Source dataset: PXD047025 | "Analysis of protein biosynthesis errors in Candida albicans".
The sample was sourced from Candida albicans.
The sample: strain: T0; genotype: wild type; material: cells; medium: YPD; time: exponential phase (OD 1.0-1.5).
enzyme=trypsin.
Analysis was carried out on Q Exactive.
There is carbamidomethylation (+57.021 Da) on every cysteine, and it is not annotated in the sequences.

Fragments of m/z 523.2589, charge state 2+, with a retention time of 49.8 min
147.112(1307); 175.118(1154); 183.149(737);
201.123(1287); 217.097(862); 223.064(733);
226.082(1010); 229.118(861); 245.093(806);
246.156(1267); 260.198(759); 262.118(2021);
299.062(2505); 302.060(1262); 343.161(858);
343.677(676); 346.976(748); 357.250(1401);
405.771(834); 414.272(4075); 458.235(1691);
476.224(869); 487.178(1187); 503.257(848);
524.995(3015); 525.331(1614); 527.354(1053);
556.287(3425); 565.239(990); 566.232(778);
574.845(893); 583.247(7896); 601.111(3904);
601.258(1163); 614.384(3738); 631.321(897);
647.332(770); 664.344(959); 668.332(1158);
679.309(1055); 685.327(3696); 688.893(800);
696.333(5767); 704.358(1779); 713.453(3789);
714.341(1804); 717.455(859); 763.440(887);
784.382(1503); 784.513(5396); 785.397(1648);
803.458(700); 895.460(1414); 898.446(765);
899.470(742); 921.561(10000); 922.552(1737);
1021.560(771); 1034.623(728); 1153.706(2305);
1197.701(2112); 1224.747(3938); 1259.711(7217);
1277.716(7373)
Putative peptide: FNVEYFAR, probability 90%
Chemical formula: C50H68N12O13
Theoretical neutral mass: 1044.5029 Da
Precursor error: +0.4 ppm
Share of listed intensity explained: 10%
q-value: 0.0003
Protein: Large ribosomal subunit protein eL6 (RPL6, A0A1D8PCX8)
Position in protein: 100-107
Order taken from the database: Y5-F6
Peak labels: {"y1": 175.118, "b2-NH3": 245.093, "y2": 246.156, "b2": 262.118, "y4": 556.287, "y5": 685.327, "y7": 898.446}
Likely interfering peptide: ENNKDLVENIHAVSIGPLK/4 at m/z 523.29, with y1 147.112, y2 260.198, y3 357.250, y4 414.272, y5 527.354, b5 601.258, y6 614.384, y7 713.453, b6 714.341, y12 1277.716